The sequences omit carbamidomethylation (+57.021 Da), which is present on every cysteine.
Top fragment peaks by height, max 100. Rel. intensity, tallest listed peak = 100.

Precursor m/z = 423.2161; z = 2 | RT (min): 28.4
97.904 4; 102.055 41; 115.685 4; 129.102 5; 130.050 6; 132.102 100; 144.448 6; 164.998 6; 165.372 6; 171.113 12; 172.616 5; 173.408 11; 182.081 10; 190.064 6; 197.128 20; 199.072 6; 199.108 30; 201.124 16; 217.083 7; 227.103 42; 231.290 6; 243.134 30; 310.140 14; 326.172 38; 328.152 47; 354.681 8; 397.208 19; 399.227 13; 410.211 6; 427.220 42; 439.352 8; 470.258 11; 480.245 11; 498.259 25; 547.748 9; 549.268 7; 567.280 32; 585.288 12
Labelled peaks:
E immonium: 102.06
y1: 132.10
a2: 171.11
int SE-18: 199.07
b2: 199.11
int SE: 217.08
int PE: 227.10
y2-18: 243.13
b3-18: 310.14
int PEV: 326.17
b3: 328.15
int PEVA: 397.21
a4: 399.23
b4: 427.22
a5: 470.26
b5-18: 480.25
b5: 498.26
b6-18: 567.28
b6: 585.29
Rank 1: TPEVASEL
Est. probability: 99%
Modified residues: none | Formula: C36H60N8O15 | Explained intensity: 78% | Cleavages seen: 6 of 7

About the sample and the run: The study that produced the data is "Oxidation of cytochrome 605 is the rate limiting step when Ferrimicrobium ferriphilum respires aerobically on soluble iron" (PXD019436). Source species: Ferrimicrobium acidiphilum DSM 19497. Recorded for this sample: strain: DSM 19497; material: cells. The digest was prepared with trypsin. Data were collected with HCD fragmentation on Orbitrap Fusion.